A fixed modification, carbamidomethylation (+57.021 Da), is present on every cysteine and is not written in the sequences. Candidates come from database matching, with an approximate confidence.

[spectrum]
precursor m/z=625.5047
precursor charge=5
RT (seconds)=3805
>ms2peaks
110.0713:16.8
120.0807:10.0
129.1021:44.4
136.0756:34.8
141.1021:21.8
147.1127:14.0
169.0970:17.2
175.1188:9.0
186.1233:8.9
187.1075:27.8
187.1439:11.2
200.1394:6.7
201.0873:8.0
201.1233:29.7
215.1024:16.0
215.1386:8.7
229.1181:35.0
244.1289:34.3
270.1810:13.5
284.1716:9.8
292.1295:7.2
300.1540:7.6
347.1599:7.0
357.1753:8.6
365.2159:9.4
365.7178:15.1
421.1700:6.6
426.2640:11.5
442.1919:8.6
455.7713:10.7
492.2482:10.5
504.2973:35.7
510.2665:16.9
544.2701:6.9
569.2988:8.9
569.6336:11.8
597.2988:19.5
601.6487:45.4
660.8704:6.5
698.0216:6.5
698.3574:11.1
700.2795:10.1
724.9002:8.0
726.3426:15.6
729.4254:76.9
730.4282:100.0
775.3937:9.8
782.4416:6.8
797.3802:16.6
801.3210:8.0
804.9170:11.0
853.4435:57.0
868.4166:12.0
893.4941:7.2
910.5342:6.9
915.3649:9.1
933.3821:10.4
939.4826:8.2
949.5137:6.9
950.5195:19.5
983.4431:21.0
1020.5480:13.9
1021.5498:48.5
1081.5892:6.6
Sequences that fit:
#1 ESKDEETNVDVAEKPKEVIDAAESPEHK, 90%
Mods: none; Mass error: -0.6 ppm; Intensity explained: 24%; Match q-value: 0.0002; Species: Bos taurus; Precursor neutral mass: 3122.487 Da; Order not fixed by the main ion series: E1-N8, D10-V11, A12-K14, P15-I19, P25-E26
What each peak is: y1 147.11, y2 284.17, y4 510.27, y5 597.30, y6 726.34, y7 797.38, y8 868.42, y9 983.44, y14++ 775.39, y17++ 939.48, y19+++ 698.02, b8 933.38, y1-H2O 129.10, b4-H2O 442.19, b6-H2O 700.28, b7-H2O 801.32, b8-H2O 915.36, H immonium 110.07, y19+++ 13C 698.36

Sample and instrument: The sample under study is from Bos taurus. Rod outer segments in LiP buffer, calmodulin titration, 5 min proteinase K or water, boiled, deoxycholate, TCEP/iodoacetamide, trypsin/Lys-C, C18 cleanup; Easy-nLC 1200 C18 120 min gradient, Orbitrap Exploris 480, 41-window DIA; pooled DDA for library. Recorded for this sample: material: rod outer segment membranes. Protein cleavage by trypsin. The spectra come from Orbitrap Exploris 480, and fragmentation was by HCD.